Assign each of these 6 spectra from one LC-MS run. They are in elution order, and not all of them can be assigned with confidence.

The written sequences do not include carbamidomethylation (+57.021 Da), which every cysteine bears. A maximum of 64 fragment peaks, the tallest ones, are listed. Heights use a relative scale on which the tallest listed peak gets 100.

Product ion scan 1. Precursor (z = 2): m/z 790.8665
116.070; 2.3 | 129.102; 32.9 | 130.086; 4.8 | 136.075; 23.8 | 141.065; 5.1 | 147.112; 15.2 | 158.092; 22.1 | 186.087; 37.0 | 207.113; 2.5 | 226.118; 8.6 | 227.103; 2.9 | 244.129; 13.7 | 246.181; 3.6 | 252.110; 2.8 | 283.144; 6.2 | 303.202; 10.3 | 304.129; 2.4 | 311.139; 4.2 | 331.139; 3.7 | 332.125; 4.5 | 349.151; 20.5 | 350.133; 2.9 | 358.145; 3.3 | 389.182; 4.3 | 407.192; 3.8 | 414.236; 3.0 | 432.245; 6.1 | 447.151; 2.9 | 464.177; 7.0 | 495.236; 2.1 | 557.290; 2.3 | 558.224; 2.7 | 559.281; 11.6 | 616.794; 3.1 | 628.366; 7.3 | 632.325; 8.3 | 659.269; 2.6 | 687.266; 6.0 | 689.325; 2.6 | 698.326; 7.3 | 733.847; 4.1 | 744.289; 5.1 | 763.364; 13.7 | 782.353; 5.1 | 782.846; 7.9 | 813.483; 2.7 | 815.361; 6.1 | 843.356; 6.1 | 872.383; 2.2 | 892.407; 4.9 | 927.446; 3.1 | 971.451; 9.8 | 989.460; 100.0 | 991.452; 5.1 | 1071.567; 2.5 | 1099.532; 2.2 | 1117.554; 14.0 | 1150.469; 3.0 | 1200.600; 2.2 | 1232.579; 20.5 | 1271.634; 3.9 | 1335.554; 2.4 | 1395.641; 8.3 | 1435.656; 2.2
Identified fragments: 147.112 y1 | 246.181 y2 | 303.202 y3 | 432.245 y4 | 632.325 y6 | 763.364 y7 | 892.407 y8 | 989.460 y9 | 495.236 y9²⁺ | 1117.554 y10 | 559.281 y10²⁺ | 1232.579 y11 | 616.794 y11²⁺ | 1395.641 y12 | 698.326 y12²⁺ | 733.847 y13²⁺ | 186.087 b2 | 349.151 b3 | 464.177 b4 | 689.325 b6 | 1335.554 b12 | 129.102 y1-H2O | 130.086 y1-NH3 | 414.236 y4-H2O | 557.290 y5-H2O | 971.451 y9-H2O | 331.139 b3-H2O | 332.125 b3-NH3 | 447.151 b4-NH3 | 659.269 b12-H2O²⁺ | 158.092 a2 | 782.353 precursor-NH3²⁺ | 227.103 internal-PE | 244.129 internal-DK | 350.133 internal-AYD | 358.145 internal-PEM | 407.192 internal-YDK | 558.224 internal-PEMGE[+14.0157] | 687.266 internal-PEMGE[+14.0157]E | 136.075 Y immonium
Peptide: NAYDKPEMGE[+14.0157]EGVK
Probability: 90%
Also possible: none
Matched intensity: 82%
Neutral mass: 1579.718 Da

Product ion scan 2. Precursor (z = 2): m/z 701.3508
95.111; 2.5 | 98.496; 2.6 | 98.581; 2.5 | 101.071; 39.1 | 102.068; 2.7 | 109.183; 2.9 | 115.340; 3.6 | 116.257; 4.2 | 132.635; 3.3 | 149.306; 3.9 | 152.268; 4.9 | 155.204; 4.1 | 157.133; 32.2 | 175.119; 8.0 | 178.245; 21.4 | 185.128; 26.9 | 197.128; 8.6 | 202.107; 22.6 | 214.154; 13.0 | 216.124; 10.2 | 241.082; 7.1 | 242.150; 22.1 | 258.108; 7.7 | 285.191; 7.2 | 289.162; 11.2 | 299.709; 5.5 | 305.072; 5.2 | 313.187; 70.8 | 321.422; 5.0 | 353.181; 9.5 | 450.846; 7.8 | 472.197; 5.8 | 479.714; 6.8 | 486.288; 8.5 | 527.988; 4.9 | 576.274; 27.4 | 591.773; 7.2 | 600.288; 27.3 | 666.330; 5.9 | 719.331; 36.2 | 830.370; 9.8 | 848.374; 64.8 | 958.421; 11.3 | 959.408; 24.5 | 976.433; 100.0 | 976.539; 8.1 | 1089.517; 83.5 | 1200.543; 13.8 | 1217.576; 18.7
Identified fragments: 175.119 y1 | 289.162 y2 | 576.274 y5 | 719.331 y6 | 848.374 y7 | 976.433 y8 | 1089.517 y9 | 1217.576 y10 | 185.128 b2 | 313.187 b3 | 830.370 y7-H2O | 958.421 y8-H2O | 959.408 y8-NH3 | 479.714 y8-H2O²⁺ | 1200.543 y10-NH3 | 600.288 y10-H2O²⁺ | 157.133 a2 | 285.191 a3 | 214.154 internal-LQ-CO | 242.150 internal-LQ | 258.108 internal-QE | 101.071 Q immonium
Peptide: ALQIQEE[+14.0157]GTENR
Probability: 90%
Also possible: none
Matched intensity: 79%
Neutral mass: 1400.687 Da

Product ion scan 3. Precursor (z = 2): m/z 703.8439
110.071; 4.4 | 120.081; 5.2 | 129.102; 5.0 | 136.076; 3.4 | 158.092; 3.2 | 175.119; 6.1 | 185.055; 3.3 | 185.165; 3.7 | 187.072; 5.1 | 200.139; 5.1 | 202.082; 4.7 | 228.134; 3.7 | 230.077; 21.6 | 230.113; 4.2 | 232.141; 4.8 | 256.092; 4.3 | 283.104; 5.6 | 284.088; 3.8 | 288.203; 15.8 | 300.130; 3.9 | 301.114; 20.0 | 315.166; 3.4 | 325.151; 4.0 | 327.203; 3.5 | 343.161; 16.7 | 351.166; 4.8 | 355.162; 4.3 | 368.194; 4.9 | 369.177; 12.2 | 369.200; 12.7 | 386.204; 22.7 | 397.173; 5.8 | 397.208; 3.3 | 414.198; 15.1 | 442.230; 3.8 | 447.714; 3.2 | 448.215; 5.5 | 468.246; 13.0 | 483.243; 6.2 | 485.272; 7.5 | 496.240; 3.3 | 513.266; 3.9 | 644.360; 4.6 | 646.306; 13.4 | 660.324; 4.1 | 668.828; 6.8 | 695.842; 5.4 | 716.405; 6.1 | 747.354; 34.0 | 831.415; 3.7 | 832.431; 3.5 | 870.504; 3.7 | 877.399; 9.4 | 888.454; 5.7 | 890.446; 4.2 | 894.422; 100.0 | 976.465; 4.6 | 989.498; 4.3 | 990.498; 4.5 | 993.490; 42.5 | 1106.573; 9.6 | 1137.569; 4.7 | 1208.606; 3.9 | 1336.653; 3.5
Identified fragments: 175.119 y1 | 232.141 y2 | 369.200 y3 | 483.243 y4 | 646.306 y5 | 747.354 y6 | 894.422 y7 | 447.714 y7²⁺ | 993.490 y8 | 1106.573 y9 | 187.072 b2 | 301.114 b3 | 414.198 b4 | 513.266 b5 | 158.092 y1-NH3 | 877.399 y7-NH3 | 976.465 y8-NH3 | 283.104 b3-H2O | 284.088 b3-NH3 | 397.173 b4-NH3 | 496.240 b5-NH3 | 386.204 a4 | 485.272 a5 | 200.139 internal-NL-CO | 202.082 internal-N[+0.9840]N-CO | 228.134 internal-NL | 230.077 internal-N[+0.9840]N | 327.203 internal-NLV | 343.161 internal-N[+0.9840]NL | 442.230 internal-N[+0.9840]NLV | 110.071 H immonium | 120.081 F immonium | 136.076 Y immonium
Peptide: AN[+0.9840]NLVFTYNHGR
Probability: 95%
Also possible: none
Matched intensity: 72%
Neutral mass: 1405.673 Da

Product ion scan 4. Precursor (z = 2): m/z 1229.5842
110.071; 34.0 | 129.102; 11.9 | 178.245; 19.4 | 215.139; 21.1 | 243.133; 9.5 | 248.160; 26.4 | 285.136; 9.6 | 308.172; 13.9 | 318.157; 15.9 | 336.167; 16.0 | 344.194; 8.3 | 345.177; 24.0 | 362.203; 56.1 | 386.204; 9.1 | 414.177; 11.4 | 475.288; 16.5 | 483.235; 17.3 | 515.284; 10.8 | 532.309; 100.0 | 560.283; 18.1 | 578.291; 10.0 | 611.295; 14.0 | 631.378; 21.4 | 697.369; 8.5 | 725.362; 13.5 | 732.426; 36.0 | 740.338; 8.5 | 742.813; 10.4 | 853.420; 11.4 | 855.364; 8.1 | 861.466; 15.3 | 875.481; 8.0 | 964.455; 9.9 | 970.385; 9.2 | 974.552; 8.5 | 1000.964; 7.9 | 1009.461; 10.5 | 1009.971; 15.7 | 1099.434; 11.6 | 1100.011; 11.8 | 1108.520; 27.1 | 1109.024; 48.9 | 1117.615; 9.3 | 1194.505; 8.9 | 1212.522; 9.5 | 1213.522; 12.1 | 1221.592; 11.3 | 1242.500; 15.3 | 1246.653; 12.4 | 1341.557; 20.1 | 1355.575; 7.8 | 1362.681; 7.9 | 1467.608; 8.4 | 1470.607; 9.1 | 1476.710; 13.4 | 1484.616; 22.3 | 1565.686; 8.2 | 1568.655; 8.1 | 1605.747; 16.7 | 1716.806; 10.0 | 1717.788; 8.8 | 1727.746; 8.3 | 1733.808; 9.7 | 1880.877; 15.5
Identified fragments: -
Peptide: no confident match
Neutral mass: 2457.154 Da

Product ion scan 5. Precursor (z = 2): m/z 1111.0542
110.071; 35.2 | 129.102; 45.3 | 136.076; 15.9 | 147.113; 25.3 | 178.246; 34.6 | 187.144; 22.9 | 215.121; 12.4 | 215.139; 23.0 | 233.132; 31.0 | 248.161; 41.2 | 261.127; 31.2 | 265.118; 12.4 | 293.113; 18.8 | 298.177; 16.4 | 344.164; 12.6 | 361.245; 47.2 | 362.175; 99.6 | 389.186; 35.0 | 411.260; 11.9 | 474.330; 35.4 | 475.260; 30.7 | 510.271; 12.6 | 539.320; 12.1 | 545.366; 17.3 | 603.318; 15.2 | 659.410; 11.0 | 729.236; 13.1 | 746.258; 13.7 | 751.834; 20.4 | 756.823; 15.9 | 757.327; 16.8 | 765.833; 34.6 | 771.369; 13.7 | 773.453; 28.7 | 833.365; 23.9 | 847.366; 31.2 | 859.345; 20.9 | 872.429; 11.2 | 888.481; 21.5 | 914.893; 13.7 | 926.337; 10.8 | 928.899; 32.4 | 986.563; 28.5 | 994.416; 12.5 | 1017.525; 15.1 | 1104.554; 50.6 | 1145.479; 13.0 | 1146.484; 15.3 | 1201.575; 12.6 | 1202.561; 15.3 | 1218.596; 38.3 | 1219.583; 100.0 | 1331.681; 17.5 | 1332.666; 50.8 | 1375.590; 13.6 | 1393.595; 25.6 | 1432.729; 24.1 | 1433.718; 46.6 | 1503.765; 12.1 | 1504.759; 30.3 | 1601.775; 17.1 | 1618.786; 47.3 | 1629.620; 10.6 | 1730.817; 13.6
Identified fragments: 147.113 y1 | 248.161 y2 | 361.245 y3 | 474.330 y4 | 545.366 y5 | 659.410 y6 | 773.453 y7 | 888.481 y8 | 1017.525 y9 | 1104.554 y10 | 1218.596 y11 | 1331.681 y12 | 1432.729 y13 | 1503.765 y14 | 1618.786 y15 | 215.139 b2 | 362.175 b3 | 475.260 b4 | 603.318 b5 | 129.102 y1-H2O | 1201.575 y11-NH3 | 1601.775 y15-NH3 | 298.177 b3-CH4SO | 344.164 b3-H2O | 411.260 b4-CH4SO | 539.320 b5-CH4SO | 771.369 b7-H2O | 187.144 a2 | 233.132 internal-LM[+15.9949]-CO | 261.127 internal-LM[+15.9949] | 389.186 internal-M[+15.9949]LQ
Peptide: TLM[+15.9949]LQN[+0.9840]ATINSEDNNAILTK
Probability: 50%
Also possible: TLM[+15.9949]LQNATIN[+0.9840]SEDNNAILTK (prob. 45%)
The peaks do not settle the modification site.
Neutral mass: 2220.094 Da

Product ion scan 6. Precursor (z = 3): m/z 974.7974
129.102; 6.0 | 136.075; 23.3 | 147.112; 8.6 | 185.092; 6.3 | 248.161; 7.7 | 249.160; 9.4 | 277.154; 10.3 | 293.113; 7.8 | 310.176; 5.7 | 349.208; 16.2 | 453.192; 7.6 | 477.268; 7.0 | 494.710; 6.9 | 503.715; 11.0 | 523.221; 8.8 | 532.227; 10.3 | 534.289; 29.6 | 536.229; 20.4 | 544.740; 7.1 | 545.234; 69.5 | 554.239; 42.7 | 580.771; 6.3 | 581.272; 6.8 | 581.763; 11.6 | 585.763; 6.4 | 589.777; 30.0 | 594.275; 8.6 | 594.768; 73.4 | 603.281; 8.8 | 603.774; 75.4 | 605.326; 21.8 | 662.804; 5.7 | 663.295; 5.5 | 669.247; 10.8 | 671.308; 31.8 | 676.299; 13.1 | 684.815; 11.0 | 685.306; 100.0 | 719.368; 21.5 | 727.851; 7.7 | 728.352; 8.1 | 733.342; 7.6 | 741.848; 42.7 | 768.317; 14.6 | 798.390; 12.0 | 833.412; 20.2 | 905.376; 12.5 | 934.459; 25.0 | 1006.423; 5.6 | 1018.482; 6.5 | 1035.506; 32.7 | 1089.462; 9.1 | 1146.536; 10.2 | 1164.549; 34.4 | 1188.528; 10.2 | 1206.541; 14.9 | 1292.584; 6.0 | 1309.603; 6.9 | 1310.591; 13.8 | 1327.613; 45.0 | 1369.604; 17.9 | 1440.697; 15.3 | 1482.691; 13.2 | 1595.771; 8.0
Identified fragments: 147.112 y1 | 248.161 y2 | 349.208 y3 | 477.268 y4 | 534.289 y5 | 605.326 y6 | 719.368 y7 | 833.412 y8 | 934.459 y9 | 1035.506 y10 | 1164.549 y11 | 1327.613 y12 | 1440.697 y13 | 669.247 b6 | 768.317 b7 | 905.376 b8 | 453.192 b8²⁺ | 1006.423 b9 | 503.715 b9²⁺ | 554.239 b10²⁺ | 1206.541 b11 | 603.774 b11²⁺ | 1369.604 b12 | 685.306 b12²⁺ | 1482.691 b13 | 741.848 b13²⁺ | 1595.771 b14 | 798.390 b14²⁺ | 129.102 y1-H2O | 1018.482 y10-NH3 | 1146.536 y11-H2O | 1309.603 y12-H2O | 1310.591 y12-NH3 | 494.710 b9-H2O²⁺ | 1089.462 b10-H2O | 545.234 b10-H2O²⁺ | 1188.528 b11-H2O | 594.768 b11-H2O²⁺ | 676.299 b12-H2O²⁺ | 249.160 internal-YL-CO | 277.154 internal-YL | 293.113 internal-YE | 136.075 Y immonium
Peptide: N[+0.9840]TADHEVHTTVYLIYETTNNAGQTTK
Probability: 90%
Also possible: none
Matched intensity: 81%
Neutral mass: 2921.370 Da

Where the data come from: The origin of the sample is Prevotella intermedia ATCC 25611 = DSM 20706. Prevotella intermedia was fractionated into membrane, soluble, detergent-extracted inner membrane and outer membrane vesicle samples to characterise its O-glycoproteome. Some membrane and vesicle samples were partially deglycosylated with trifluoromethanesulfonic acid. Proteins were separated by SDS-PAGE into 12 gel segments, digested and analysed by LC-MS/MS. Sample details: strain: ATCC 25611. The digest was prepared with trypsin. Tandem mass spectra were obtained on Orbitrap Fusion Lumos.